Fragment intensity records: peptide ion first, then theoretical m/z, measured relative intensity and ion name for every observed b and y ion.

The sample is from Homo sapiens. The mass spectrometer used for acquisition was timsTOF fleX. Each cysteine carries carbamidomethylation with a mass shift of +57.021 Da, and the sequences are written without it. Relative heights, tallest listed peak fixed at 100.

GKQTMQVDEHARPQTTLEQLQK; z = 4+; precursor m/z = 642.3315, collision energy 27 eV
314.1823(25.0) b3,
546.2704(39.1) b5,
671.3779(80.4) y11^2,
758.4407(50.0) y6,
775.4259(100.0) y13^2,
859.4883(39.1) y7,
897.4607(22.8) y15^2,
946.9949(38.0) y16^2,
960.5360(44.6) y8,
1090.0316(35.9) b19^2,
1127.0682(56.5) y19^2

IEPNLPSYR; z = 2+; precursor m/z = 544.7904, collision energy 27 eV
425.2143(20.1) y3,
522.2671(65.8) y4,
635.3511(44.5) y5,
749.3940(42.9) y6,
846.4468(100.0) y7,
975.4894(23.7) y8

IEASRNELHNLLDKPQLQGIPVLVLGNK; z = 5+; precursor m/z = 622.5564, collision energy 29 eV
318.1772(49.7) y3,
420.2711(46.5) y8^2,
431.2613(22.6) y4,
530.3297(100.0) y5,
639.3335(32.3) b11^2,
643.4138(25.8) y6,
742.4822(31.0) y7,
800.3897(12.3) b7,
839.5349(23.2) y8,
1135.6162(14.2) b20^2

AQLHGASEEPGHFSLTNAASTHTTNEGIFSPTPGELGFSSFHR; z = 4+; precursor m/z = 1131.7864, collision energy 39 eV
617.3042(67.3) y11^2,
759.8704(100.0) y14^2,
780.3787(50.0) y6,
833.4046(60.2) y15^2,
837.4002(63.3) y7,
923.4218(38.8) b9,
924.4372(10.2) b18^2,
1003.4717(54.1) b20^2,
1122.5250(56.1) b22^2,
1233.6011(66.3) y11,
1547.2185(28.6) b30^2